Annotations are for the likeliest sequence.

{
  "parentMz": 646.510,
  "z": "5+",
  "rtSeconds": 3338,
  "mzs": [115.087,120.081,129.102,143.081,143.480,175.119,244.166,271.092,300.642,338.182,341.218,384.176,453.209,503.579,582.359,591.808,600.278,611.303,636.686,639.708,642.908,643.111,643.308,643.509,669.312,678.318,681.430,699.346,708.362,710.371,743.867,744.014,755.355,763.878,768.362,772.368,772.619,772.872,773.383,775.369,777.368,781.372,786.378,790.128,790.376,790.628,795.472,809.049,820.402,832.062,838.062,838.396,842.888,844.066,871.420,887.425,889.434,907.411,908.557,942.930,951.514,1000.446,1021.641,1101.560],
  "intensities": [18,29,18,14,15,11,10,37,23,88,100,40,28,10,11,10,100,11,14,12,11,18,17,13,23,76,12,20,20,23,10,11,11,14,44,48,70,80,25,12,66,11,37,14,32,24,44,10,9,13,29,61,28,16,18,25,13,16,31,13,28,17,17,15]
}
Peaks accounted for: {"y1+ +R": 175.119, "y2+ +Y": 338.182, "y3+ +D": 453.209, "y4+ +F": 600.278, "y4++": 300.642, "y5+ +V": 699.346, "y6+ +S": 786.378, "y7+ +T": 887.425, "y9+ +TL": 1101.560, "y12++ +ADK": 708.362, "y14++ +ME": 838.396, "b2+ +AA": 143.081, "b13++": 678.318, "b15++ +PT": 777.368, "b16++ +M": 842.888, "b17++ +E": 907.411, "b18++ +A": 942.930, "b19++ +D": 1000.446, "b22+++ +KTL": 781.372, "b24+++ +TS": 844.066, "y6-H2O+": 768.362, "y13-H2O++": 763.878, "b13-H2O++": 669.312, "a2+": 115.087, "p-H2O^5": 642.908, "p-NH3^5": 643.111, "immonium F": 120.081, "p-NH3^5 isotope": 643.308, "p-NH3^5 2nd isotope": 643.509}
Potential peptides: {"AADDRNETGRPATPTMEADKTLTSVFDYR": 0.99}
Chemical formula: C135H214N40O50S
Monoisotopic mass: 3227.5153 Da
Intensity explained: 50%
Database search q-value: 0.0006
Protein's organism: Caenorhabditis elegans
Order not shown by the fragments: D3-T13, P14-T15, T21-L22

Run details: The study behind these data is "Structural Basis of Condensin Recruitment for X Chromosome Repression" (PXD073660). Species sampled: Caenorhabditis elegans. Sample conditions: treatment: BS3 cross-linking; dose: 0.5 mM BS3; extract: in-gel trypsin digest of cross-linked bands. The digestion used trypsin. Acquired on Orbitrap Ascend.